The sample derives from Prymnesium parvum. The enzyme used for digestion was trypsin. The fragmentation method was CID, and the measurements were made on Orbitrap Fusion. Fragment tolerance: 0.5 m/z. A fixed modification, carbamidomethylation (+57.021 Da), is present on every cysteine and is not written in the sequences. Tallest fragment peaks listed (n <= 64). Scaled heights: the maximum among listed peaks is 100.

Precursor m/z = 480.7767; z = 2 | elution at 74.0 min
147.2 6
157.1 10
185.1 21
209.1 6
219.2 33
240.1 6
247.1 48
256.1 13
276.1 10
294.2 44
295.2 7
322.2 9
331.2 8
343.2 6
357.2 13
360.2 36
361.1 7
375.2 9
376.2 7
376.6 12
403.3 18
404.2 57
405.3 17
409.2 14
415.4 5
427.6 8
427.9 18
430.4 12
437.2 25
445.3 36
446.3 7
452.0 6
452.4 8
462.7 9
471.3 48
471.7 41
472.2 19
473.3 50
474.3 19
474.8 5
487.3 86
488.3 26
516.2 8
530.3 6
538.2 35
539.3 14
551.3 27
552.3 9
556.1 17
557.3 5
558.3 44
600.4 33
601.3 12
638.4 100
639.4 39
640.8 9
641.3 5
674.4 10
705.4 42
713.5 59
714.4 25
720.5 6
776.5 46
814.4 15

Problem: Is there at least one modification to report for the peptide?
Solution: No, nothing to report.

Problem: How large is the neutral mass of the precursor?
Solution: It is 959.539 Da, since (m/z − 1.00728) × 2 gives that value.

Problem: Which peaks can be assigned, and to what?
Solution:
147.2 y(1)
157.1 a(2)
185.1 b(2)
256.1 b(3)
331.2 y(3)
375.2 a(4)
403.3 b(4)
437.2 y(8) 2+
445.3 y(4)
446.3 y(4) 13C
471.3 p-H2O 2+
516.2 b(5)
558.3 y(5)
705.4 y(6)
776.5 y(7)
814.4 b(8)

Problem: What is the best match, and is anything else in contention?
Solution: SPAFINALK
Assignment confidence: 0.99

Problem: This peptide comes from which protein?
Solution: U2A'/phosphoprotein 32 family A C-terminal domain-containing protein (AB1Y20_021760, A0AB34JM51), residues 11 to 19.

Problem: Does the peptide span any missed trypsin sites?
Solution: There are none.

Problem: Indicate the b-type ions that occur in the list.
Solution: b2, b3, b4, b5 and b8.